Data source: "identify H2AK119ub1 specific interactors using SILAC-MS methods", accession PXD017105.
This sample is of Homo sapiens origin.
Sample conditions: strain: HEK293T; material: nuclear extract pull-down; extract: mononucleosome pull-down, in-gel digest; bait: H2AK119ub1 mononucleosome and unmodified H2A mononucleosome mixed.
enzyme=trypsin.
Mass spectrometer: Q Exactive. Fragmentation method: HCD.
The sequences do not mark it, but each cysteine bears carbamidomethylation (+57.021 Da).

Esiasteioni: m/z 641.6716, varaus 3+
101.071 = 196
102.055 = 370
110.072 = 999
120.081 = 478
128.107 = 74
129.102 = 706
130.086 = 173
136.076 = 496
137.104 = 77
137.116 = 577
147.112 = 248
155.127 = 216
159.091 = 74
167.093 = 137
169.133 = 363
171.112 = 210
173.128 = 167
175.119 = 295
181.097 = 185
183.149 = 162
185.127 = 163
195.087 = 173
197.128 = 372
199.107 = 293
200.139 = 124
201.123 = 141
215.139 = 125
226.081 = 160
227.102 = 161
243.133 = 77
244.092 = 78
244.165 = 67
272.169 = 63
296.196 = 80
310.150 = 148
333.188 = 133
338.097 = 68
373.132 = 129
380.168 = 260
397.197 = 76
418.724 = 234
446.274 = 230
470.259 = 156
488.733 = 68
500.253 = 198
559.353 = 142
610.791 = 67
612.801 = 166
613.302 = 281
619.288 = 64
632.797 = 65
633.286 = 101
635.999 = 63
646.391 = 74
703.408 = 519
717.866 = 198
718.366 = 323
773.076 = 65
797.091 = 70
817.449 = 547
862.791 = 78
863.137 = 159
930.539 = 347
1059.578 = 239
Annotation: 110.072: imm H, 817.449: y8, 703.408: y7, 102.055: imm E, 930.539: y9, 175.119: y1, 380.168: b4, 1059.578: y10, 446.274: y4, 195.087: b2, 470.259: internal NLEL, 310.150: b6-18^2, 559.353: y5, 167.093: a2, 333.188: y3, 646.391: y6, 488.733: b9-17^2, 619.288: b6-18, 635.999: prec-17^3
Ranking:
#1 HGANKENLELNGSILSAR (high)
Mods: none; Precursor mass error: -2.1 ppm; Matched intensity: 37%; Source protein: Isoform 3 of Protein regulator of cytokinesis 1 (PRC1, O43663-3); Location: 501-518; Order not fixed by the main ion series: H1-G2, A3-N4, K5-L8, S16-A17